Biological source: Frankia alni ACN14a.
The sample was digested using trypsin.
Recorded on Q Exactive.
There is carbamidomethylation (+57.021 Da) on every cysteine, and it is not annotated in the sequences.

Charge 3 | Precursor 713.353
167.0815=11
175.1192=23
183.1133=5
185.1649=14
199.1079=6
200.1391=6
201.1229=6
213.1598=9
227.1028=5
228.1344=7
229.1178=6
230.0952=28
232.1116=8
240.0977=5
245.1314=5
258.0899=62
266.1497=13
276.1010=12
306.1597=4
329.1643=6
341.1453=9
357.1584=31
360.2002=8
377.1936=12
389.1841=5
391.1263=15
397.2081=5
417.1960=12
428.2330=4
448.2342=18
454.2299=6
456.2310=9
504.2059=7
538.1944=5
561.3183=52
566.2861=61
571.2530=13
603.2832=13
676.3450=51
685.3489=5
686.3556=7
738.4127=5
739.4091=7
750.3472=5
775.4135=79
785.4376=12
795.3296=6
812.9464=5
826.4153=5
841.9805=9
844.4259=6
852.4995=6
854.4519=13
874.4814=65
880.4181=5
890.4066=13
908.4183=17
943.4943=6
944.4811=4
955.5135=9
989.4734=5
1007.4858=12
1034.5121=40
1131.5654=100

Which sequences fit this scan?
VIM(ox)QDFTGVPCVVDLAAMR (99%)

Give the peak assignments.
175.1192 y1, 185.1649 a2, 201.1229 internal DL-CO, 213.1598 b2, 229.1178 internal DL, 230.0952 internal PC-CO, 258.0899 internal PC, 276.1010 internal M(ox)Q, 306.1597 y2, 357.1584 internal VPC, 377.1936 y3, 389.1841 internal IM(ox)Q, 391.1263 internal M(ox)QD, 448.2342 y4, 456.2310 internal VPCV, 538.1944 internal M(ox)QDF, 561.3183 y5, 566.2861 y10++, 571.2530 internal PCVVD, 603.2832 b5, 676.3450 y6, 686.3556 b6-CH4SO, 750.3472 b6, 775.4135 y7, 844.4259 b8-CH4SO, 874.4814 y8, 880.4181 a8, 890.4066 b8-H2O, 908.4183 b8, 943.4943 b9-CH4SO, 989.4734 b9-H2O, 1007.4858 b9, 1034.5121 y9, 1131.5654 y10